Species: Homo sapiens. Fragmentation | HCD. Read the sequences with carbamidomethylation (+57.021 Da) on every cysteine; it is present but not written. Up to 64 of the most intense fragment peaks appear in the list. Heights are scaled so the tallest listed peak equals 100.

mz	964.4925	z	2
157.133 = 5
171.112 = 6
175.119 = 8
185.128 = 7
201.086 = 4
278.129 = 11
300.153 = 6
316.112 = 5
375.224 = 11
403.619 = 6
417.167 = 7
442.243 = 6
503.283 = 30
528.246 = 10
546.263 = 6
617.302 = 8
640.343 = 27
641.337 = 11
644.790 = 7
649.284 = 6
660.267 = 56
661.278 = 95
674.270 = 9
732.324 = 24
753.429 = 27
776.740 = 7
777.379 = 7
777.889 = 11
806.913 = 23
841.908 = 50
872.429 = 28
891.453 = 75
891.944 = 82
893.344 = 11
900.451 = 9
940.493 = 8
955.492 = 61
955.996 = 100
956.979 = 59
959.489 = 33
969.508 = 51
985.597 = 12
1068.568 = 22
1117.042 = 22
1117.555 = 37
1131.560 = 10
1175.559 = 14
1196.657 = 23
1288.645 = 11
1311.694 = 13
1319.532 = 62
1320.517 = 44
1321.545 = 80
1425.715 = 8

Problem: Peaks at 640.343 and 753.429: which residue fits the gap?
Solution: Peak-to-peak difference 113.086; matches leucine or isoleucine (L/I), residue mass 113.084.

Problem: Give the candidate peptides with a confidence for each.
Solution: AIMTEADKVSELHQEVK
Conf.: 0.99

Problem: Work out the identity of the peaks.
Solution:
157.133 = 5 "a(2)"
171.112 = 6 "?"
175.119 = 8 "?"
185.128 = 7 "b(2)"
201.086 = 4 "EA internal"
278.129 = 11 "?"
300.153 = 6 "?"
316.112 = 5 "EAD internal"
375.224 = 11 "y(3)"
403.619 = 6 "?"
417.167 = 7 "?"
442.243 = 6 "?"
503.283 = 30 "y(4)"
528.246 = 10 "b(5)-H2O"
546.263 = 6 "b(5)"
617.302 = 8 "b(6)"
640.343 = 27 "y(5)"
641.337 = 11 "?"
644.790 = 7 "?"
649.284 = 6 "?"
660.267 = 56 "?"
661.278 = 95 "?"
674.270 = 9 "?"
732.324 = 24 "b(7)"
753.429 = 27 "y(6)"
776.740 = 7 "?"
777.379 = 7 "b(14) 2+"
777.889 = 11 "?"
806.913 = 23 "y(14) 2+"
841.908 = 50 "b(15) 2+"
872.429 = 28 "y(15) 2+"
891.453 = 75 "b(16) 2+"
891.944 = 82 "?"
893.344 = 11 "?"
900.451 = 9 "?"
940.493 = 8 "?"
955.492 = 61 "precursor-H2O 2+"
955.996 = 100 "precursor-H2O 2+ isotope"
956.979 = 59 "?"
959.489 = 33 "b(9)"
969.508 = 51 "y(8)"
985.597 = 12 "?"
1068.568 = 22 "y(9)"
1117.042 = 22 "?"
1117.555 = 37 "?"
1131.560 = 10 "?"
1175.559 = 14 "b(11)"
1196.657 = 23 "y(10)"
1288.645 = 11 "b(12)"
1311.694 = 13 "y(11)"
1319.532 = 62 "?"
1320.517 = 44 "?"
1321.545 = 80 "?"
1425.715 = 8 "b(13)"

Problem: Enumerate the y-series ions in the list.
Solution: y3, y4, y5, y6, y8, y9, y10, y11, y14 and y15.